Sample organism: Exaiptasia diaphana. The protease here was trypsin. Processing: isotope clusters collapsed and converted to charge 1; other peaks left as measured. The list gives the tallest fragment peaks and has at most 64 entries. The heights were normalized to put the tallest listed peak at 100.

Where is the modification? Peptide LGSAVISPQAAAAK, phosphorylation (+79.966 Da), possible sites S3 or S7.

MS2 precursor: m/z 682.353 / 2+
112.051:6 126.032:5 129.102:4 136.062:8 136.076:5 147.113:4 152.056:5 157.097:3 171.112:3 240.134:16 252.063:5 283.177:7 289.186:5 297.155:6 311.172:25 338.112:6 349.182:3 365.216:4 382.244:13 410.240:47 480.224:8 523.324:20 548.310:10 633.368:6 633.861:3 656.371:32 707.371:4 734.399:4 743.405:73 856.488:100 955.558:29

Localization to S3 is in line with y(8) at 743.405, y(9) at 856.488 and y(10) at 955.558; localization to S7 is not. The site is S3: LGS(+79.97)AVISPQAAAAK.

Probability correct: 99%
Assignments:
| m/z | ion |
|---|---|
| 129.10 | y(1)-H2O |
| 147.11 | y(1) |
| 171.11 | b(2) |
| 240.13 | b(3)-H3PO4 |
| 289.19 | y(3) |
| 297.16 | int PQA |
| 311.17 | b(4)-H3PO4 |
| 338.11 | b(3) |
| 410.24 | b(5)-H3PO4 |
| 523.32 | b(6)-H3PO4 |
| 548.31 | y(12)-H3PO4++ |
| 633.37 | prec-H3PO4++ |
| 656.37 | y(7) |
| 743.41 | y(8) |
| 856.49 | y(9) |
| 955.56 | y(10) |